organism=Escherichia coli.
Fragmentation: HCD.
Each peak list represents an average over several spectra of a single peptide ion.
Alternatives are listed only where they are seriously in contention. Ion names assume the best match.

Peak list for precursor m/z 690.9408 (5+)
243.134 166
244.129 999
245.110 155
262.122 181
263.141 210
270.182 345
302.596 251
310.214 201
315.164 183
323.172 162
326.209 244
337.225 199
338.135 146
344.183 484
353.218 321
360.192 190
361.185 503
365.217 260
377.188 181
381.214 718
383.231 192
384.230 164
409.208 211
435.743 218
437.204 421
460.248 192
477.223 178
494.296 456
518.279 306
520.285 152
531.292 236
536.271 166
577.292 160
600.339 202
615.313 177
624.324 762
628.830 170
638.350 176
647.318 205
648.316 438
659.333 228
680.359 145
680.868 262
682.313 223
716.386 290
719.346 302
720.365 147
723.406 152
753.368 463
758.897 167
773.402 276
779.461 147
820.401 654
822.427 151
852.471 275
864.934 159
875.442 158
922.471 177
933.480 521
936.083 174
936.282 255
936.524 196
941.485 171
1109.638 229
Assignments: 361.185 -> y3 +GER, 460.248 -> y4 +V, 648.316 -> y6 +MG, 719.346 -> y7 +A, 820.401 -> y8 +T, 933.480 -> y9 +L, 624.324 -> y12++ +ADK, 680.868 -> y13++ +I, 716.386 -> y14++ +A, 773.402 -> y15++ +N, 270.182 -> b3 +GVL, 531.292 -> b5 +FN, 615.313 -> y12-H2O++, 315.164 -> internal ADK
Possible identities:
  GVLFNSGEFNGLDHEAAFNAIADKLTAMGVGER - 90%
Modifications: none | Elemental formula: C151H232N42O49S | Matched intensity: 30% | Bonds covered: 12 of 32 | From protein: Leucine--tRNA ligase (leuS, P07813) | Protein's organism: Escherichia coli